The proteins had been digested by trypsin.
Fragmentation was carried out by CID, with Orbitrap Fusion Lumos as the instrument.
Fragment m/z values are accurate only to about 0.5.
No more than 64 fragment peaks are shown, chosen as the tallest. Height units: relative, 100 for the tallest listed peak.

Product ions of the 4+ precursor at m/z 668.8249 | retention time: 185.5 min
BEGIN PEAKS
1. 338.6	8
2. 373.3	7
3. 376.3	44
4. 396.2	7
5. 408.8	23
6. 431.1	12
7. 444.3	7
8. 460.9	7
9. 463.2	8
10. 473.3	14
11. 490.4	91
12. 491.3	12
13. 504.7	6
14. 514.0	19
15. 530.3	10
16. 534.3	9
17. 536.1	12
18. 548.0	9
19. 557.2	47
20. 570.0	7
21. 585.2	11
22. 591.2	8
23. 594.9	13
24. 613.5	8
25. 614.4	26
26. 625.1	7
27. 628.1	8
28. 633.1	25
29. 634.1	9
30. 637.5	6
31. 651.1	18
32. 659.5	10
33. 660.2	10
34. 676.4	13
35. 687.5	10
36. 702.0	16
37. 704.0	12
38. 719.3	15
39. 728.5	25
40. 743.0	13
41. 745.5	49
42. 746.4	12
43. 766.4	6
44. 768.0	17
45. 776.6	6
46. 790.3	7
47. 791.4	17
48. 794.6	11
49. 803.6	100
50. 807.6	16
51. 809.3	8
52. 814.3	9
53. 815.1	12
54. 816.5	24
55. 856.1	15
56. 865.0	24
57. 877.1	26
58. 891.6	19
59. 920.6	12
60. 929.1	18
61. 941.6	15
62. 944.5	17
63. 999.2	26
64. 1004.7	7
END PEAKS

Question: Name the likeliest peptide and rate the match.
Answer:
- [TMT6plex]-DVLGMAQDEM[Oxidation]AQAFEDWNK[TMT6plex] [confident, 99%]

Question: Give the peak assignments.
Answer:
376.3,y1
490.4,y2
676.4,y3
338.6,y3++
791.4,y4
396.2,y4++
460.9,y5++
534.3,y6++
570.0,y7++
743.0,y10++
807.6,y11++
865.0,y12++
929.1,y13++
444.3,b2
557.2,b3
614.4,b4
745.5,b5
816.5,b6
944.5,b7
594.9,b9++
704.0,b11++
768.0,b12++
803.6,b13++
877.1,b14++
941.6,b15++
999.2,b16++
473.3,y2-NH3
794.6,b13-H2O++
920.6,y5 or y13-NH3++
491.3,y2 M+1
746.4,b5 M+1

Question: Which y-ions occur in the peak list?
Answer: y1, y2, y3, y4, y5, y6, y7, y10, y11, y12 and y13.

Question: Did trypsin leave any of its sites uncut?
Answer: There are none.